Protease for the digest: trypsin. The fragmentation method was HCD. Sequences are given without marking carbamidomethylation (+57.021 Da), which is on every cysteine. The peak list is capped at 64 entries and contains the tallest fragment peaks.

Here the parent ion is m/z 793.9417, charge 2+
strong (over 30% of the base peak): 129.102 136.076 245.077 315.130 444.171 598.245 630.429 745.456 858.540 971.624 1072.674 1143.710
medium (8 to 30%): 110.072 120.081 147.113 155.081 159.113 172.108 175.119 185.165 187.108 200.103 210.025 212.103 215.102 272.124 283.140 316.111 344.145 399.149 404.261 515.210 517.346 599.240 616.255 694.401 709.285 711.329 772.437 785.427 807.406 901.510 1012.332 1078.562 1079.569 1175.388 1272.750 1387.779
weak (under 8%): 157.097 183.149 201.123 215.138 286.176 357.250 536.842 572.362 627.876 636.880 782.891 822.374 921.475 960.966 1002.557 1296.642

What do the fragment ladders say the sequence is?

Precursor m/z 793.9417 at 2+ works out to 1585.869 Da neutral mass.

Reading the y ions from the C-terminus, with water plus a proton (19.018) as the start:
y1 175.119: +156.101 = R
y3 404.261: +229.142 = possibly K + T
y4 517.346: +113.085 = L/I
y5 630.429: +113.083 = L/I
y6 745.456: +115.027 = D
y7 858.540: +113.084 = L/I
y8 971.624: +113.084 = L/I
y9 1072.674: +101.050 = T
y10 1143.710: +71.036 = A
y11 1272.750: +129.040 = E
y12 1387.779: +115.029 = D
From the last y ion up to MH+: 199.10 = possibly A + Q

b ladder from the N-terminus, baseline proton = 1.007:
b2 200.103: +199.096 = possibly A + Q
b3 315.130: +115.027 = D
b4 444.171: +129.041 = E
b5 515.210: +71.039 = A
b6 616.255: +101.045 = T

The steps fix [199.096 Da]DEATLLDLL[229.142 Da]R, where a mass stands for residues that they leave open. Mass does not tell L from I, so L stands for either.

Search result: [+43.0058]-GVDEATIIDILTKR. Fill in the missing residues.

199.096: [+43.0058]-GV, 199.096 by calculation
229.142: TK, 229.143 by calculation
The whole peptide comes to 1585.868 Da, against 1585.869 measured.

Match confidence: very high, 99%
Peak assignments: a2 at 172.108, y1 at 175.119, internal-VD-CO at 187.108, b2 at 200.103, internal-VD at 215.102, internal-TI at 215.138, internal-DE at 245.077, internal-ATI at 286.176, b3 at 315.130, internal-DEA at 316.111, internal-VDE at 344.145, y3 at 404.261, b4 at 444.171, b5 at 515.210, y4 at 517.346, y9^2+ at 536.842, y10^2+ at 572.362, b6-H2O at 598.245, b6 at 616.255, y11-H2O^2+ at 627.876, y5 at 630.429, y11^2+ at 636.880, b7-H2O at 711.329, y6 at 745.456, parent-NH3^2+ at 785.427, y7 at 858.540, y8 at 971.624, y9 at 1072.674, y10 at 1143.710, y11 at 1272.750, y12 at 1387.779